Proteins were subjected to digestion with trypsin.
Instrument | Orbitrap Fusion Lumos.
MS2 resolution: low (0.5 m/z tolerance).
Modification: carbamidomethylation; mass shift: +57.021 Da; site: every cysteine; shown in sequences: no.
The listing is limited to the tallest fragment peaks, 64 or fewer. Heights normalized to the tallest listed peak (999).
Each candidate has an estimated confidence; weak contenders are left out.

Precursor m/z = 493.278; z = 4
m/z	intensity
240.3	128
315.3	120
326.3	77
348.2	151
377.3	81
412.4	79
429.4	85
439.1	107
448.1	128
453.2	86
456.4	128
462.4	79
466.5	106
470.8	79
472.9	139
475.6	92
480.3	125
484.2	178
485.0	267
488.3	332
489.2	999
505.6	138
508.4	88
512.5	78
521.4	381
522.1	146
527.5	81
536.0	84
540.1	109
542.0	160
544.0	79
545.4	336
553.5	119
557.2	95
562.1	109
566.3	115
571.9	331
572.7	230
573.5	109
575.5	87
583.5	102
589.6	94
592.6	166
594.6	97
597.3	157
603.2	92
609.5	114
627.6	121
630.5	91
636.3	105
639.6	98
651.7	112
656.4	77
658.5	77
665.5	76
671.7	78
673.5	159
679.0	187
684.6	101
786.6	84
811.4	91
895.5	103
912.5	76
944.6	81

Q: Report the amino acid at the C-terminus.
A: K, that is, lysine.

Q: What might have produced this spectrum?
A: QQSINKETPSALKPSITK 99%

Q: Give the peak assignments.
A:
b3-H2O+	326.3
y4+	448.1
y9++	472.9
parent-H2O++++	489.2
y10-H2O++	512.5
y10++	521.4
y5+	545.4
y11++	571.9
y12++	636.3
y6-NH3+	656.4
y6+	673.5
y7+	786.6
b7-NH3+	811.4
y9+	944.6